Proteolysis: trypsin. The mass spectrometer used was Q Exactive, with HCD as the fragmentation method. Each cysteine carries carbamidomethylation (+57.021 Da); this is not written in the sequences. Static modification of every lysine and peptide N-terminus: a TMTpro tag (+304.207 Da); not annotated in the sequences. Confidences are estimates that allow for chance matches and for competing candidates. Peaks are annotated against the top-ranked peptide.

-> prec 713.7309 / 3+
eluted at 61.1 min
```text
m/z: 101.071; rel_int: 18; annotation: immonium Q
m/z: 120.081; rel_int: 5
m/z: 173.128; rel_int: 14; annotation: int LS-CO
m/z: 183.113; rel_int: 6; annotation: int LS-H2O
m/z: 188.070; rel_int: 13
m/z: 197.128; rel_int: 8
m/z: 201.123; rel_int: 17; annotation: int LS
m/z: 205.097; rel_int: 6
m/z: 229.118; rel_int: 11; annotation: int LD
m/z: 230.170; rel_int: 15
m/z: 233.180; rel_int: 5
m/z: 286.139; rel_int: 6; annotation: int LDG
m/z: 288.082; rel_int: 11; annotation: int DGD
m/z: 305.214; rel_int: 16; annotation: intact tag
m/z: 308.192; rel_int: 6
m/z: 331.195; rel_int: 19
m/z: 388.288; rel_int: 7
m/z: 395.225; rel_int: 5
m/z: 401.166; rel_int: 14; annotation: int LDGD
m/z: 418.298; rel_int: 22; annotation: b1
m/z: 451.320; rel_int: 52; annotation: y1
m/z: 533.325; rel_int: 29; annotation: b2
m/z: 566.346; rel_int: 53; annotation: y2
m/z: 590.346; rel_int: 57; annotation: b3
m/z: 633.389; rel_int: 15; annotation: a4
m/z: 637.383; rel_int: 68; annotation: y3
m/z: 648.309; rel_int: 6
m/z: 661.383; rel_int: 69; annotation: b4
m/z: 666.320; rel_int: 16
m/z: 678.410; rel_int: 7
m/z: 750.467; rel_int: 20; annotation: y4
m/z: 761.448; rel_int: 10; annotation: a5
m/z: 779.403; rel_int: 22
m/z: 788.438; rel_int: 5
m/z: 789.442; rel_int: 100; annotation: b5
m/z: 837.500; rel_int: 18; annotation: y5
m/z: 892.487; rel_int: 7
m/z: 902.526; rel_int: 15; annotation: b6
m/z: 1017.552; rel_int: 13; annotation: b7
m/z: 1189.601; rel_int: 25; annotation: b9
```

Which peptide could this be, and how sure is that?
LDGAQLDGDLSLADK
Certainty: 0.99

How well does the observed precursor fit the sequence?
Error in ppm: -0.3 (calculated m/z 713.7311).